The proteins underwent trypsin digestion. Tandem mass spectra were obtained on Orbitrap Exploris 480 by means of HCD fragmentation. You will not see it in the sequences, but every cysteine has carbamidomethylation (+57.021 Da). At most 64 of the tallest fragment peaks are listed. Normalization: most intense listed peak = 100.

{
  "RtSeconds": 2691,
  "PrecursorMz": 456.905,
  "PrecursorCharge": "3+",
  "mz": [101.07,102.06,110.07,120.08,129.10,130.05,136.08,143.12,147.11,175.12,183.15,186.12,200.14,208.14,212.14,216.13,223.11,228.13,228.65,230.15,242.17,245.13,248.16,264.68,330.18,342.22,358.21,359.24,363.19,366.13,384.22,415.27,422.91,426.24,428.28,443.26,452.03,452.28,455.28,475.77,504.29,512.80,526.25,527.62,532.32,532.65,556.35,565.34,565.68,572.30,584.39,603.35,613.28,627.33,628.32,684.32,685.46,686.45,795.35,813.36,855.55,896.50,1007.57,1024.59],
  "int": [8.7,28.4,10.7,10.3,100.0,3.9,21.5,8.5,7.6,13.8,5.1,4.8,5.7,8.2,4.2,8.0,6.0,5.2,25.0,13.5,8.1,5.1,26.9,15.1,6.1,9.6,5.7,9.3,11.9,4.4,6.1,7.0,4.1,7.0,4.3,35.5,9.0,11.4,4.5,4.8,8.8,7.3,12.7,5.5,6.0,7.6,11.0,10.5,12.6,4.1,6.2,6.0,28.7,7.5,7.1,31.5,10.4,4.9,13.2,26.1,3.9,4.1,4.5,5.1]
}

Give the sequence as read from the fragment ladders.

The precursor has m/z 456.905 and charge 3+, which gives a neutral mass of 1367.693 Da.

y series, read from the C-terminus, starting from water plus a proton (19.018):
y1 147.11: +128.09 = K
y2 248.16: +101.05 = T
y3 363.19: +115.03 = D
y4 526.25: +163.06 = Y
y5 613.28: +87.03 = S
y6 684.32: +71.04 = A
y7 813.36: +129.04 = E
Going from the last y ion to the whole peptide (MH+): 555.34 = a gap of unknown composition

b series (read from the N-terminus; start 1.007, a proton):
b2 216.13: +215.12 = possibly K + S (order not shown)
b3 330.18: +114.05 = N
b4 443.26: +113.08 = L/I
b5 556.35: +113.09 = L/I

Combined: {215.12}NLLEASYDTK. These steps give only the mass of each gap. I and L are not distinguished.

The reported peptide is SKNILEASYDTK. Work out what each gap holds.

215.12 = SK (calculated 215.127)
Its calculated mass is 1367.693 Da, and the precursor gives 1367.693.

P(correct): 0.99
Peak assignments: y1-18 (129.10), b4 (443.26), y6 (684.32), y5 (613.28), imm. E (102.06), y2 (248.16), y7 (813.36), imm. Y (136.08), y2-18 (230.15), y7-18 (795.35), y4 (526.25), y3 (363.19), b5 (556.35), b2 (216.13), y1 (147.11), b4-17 (426.24), a4 (415.27), b3 (330.18), int SYD (366.13)